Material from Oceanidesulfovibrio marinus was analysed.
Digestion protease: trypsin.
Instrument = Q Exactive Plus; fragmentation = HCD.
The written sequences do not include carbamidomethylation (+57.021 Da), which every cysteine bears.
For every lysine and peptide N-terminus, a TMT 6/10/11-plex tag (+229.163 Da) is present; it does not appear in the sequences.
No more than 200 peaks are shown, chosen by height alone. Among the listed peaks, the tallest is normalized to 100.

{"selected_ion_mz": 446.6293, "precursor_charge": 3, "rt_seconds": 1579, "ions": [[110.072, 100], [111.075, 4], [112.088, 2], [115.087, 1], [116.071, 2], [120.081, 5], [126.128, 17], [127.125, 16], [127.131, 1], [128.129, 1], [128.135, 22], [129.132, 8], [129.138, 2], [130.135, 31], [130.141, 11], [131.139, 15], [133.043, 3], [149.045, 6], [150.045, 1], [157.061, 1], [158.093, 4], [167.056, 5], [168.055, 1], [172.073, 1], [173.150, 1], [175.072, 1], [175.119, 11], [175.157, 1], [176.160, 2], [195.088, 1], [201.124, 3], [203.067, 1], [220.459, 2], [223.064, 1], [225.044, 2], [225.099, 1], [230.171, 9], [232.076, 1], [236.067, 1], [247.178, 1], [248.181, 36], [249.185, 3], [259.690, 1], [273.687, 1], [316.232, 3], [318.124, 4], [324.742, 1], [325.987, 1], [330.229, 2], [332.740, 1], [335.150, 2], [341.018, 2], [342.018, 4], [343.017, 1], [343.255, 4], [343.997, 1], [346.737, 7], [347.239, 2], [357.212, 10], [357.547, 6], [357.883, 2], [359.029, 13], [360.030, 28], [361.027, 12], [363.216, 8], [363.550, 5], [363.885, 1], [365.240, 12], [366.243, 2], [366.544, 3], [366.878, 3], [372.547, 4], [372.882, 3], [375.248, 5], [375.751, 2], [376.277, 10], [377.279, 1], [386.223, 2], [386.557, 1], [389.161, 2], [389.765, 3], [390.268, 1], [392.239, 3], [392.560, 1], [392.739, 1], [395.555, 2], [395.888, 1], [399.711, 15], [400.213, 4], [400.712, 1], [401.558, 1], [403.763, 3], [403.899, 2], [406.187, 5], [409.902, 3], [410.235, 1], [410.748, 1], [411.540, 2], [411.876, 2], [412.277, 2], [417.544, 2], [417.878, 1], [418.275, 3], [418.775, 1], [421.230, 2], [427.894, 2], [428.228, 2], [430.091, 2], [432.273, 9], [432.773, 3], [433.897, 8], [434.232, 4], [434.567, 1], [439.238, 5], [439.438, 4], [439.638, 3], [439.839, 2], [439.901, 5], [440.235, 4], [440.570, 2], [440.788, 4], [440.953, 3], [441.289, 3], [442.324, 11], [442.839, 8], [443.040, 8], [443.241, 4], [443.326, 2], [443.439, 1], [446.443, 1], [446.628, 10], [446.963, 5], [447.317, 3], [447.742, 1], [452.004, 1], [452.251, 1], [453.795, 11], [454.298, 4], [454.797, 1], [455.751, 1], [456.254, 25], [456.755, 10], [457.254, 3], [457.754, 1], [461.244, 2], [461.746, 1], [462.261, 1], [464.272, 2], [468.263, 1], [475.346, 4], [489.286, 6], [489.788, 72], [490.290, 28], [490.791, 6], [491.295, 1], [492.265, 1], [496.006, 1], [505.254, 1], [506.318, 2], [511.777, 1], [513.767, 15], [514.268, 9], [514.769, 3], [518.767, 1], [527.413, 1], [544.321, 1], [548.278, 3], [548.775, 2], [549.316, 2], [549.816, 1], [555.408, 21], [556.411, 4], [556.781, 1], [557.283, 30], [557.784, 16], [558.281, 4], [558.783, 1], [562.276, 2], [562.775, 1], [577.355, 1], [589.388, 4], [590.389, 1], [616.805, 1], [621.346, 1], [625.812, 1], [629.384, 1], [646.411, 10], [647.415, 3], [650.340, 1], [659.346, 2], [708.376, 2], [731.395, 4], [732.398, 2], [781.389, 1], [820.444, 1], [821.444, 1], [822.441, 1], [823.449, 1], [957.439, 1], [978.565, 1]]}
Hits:
#1 LVLHGNVK - secure, 99%
Modifications: only the fixed ones | Intensity explained: 35% | Residues the ladder does not order: none
Fragment ions:
ion	m/z
y1	376.277
y2	475.346
y3	589.388
y4	646.411
y5++	392.239
b1	343.255
b2	442.324
b3	555.408
b4++	346.737
b5++	375.248
b6++	432.273
y4-NH3	629.384
a3	527.413
p-NH3+++	440.953
p+++	446.628
immonium H	110.072
intact tag	230.171
reporter ion	126.128
reporter ion	127.125
reporter ion	127.131
reporter ion	128.129
reporter ion	128.135
reporter ion	129.132
reporter ion	129.138
reporter ion	130.135
reporter ion	130.141
reporter ion	131.139
immonium H M+1	111.075
b4++ M+1	347.239
b5++ M+1	375.751
y1 M+1	377.279
y5++ M+1	392.739
b6++ M+1	432.773
p-NH3+++ M+1	441.289
p+++ M+1	446.963
b3 M+1	556.411
y3 M+1	590.389
y4 M+1	647.415